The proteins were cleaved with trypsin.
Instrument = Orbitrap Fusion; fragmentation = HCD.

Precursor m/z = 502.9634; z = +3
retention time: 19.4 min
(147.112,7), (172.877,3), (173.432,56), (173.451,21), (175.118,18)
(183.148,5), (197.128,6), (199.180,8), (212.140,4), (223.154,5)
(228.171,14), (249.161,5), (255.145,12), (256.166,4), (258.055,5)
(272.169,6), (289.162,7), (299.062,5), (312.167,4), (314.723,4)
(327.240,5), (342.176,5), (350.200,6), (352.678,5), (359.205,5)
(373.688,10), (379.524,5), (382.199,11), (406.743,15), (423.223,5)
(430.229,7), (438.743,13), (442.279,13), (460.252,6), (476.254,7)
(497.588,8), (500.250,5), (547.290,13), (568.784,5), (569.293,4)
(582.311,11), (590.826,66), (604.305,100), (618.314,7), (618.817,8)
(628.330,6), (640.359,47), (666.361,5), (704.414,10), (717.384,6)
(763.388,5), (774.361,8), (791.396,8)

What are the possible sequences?
VKVPVREQEPAVR (99%)

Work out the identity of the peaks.
175.118 [y1] | 228.171 [b2] | 327.240 [b3] | 442.279 [y4] | 582.311 [y10-NH3^2+] | 590.826 [y10^2+] | 640.359 [y11^2+] | 704.414 [y12^2+]

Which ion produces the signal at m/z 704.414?
m/z 704.414 is assigned as y12^2+, that is, the last 12 residues (KVPVREQEPAVR), charge 2+.

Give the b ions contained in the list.
b2 and b3.

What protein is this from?
Glutamate synthase (aspB1, Q18C58), residues 6 to 18.

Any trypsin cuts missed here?
2 (after K2 and R6).